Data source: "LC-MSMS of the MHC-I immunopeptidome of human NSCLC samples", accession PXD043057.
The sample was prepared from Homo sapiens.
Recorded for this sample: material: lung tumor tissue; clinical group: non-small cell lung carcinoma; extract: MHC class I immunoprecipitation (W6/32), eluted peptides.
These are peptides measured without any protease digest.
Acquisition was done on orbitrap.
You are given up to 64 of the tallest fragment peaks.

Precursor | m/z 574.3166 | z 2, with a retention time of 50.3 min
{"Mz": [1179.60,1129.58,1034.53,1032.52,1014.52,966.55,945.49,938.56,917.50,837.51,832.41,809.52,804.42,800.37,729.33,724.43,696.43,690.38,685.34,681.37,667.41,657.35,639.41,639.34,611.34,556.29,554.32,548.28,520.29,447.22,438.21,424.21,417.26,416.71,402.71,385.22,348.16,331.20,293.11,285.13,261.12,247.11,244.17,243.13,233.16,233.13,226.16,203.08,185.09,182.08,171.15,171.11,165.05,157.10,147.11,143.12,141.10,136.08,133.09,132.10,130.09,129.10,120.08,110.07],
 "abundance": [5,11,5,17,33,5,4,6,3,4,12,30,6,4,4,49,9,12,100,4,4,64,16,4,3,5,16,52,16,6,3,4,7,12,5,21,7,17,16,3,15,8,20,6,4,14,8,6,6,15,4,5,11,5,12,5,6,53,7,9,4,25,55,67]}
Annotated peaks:
* 110.07 = imm(H)
* 120.08 = imm(F)
* 136.08 = imm(Y)
* 182.08 = y1
* 233.16 = a2
* 293.11 = y2-H2O
* 417.26 = b3
* 424.21 = y3
* 554.32 = b4
* 639.41 = a5
* 667.41 = b5
* 696.43 = a6
* 724.43 = b6
* 809.52 = a7
* 837.51 = b7
* 938.56 = a8
* 966.55 = b8
* 1034.53 = y8
Proposed sequence: IFRHLGLEY (prob. 99%)
Mods: none | Theoretical neutral mass: 1146.6186 Da | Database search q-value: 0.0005 | Source protein: DNA-directed DNA/RNA polymerase mu (POLM, Q9NP87) | Location: 478-486 | Protein's organism: Homo sapiens | Order not fixed by the main ion series: F2-R3